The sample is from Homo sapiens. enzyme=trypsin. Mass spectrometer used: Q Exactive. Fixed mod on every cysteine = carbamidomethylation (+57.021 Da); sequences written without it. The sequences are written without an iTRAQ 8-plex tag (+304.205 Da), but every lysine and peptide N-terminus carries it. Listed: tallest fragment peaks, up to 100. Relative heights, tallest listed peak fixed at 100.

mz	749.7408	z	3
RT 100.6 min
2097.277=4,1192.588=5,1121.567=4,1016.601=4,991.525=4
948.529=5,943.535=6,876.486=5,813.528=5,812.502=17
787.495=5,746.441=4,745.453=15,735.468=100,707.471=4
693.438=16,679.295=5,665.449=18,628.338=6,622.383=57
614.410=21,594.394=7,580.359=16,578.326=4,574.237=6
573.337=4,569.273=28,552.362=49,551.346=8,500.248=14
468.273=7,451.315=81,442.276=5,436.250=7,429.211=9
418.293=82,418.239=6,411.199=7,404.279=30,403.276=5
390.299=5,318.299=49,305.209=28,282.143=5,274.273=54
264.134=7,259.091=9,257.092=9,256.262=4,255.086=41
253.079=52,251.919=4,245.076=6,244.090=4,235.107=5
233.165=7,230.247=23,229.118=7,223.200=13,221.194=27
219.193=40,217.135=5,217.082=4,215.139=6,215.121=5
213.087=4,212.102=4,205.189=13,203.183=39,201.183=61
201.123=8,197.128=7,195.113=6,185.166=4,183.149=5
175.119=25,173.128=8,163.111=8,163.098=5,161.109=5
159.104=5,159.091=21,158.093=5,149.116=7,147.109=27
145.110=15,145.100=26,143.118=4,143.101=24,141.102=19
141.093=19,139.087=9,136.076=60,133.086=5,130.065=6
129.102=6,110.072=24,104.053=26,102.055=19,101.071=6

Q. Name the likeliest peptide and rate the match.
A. LPVMMDEALSYLEK, 99%

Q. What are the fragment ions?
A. 451.32 (y1 +K) | 580.36 (y2 +E) | 693.44 (y3 +L) | 943.54 (y5 +SY) | 418.29 (b1 +L) | 614.41 (b3 +PV) | 745.45 (b4 +M) | 876.49 (b5 +M) | 991.53 (b6 +D) | 390.30 (a1) | 102.06 (imm(E)) | 104.05 (imm(M)) | 136.08 (imm(Y)) | 305.21 (whole tag)

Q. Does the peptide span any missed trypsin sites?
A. No missed cleavages.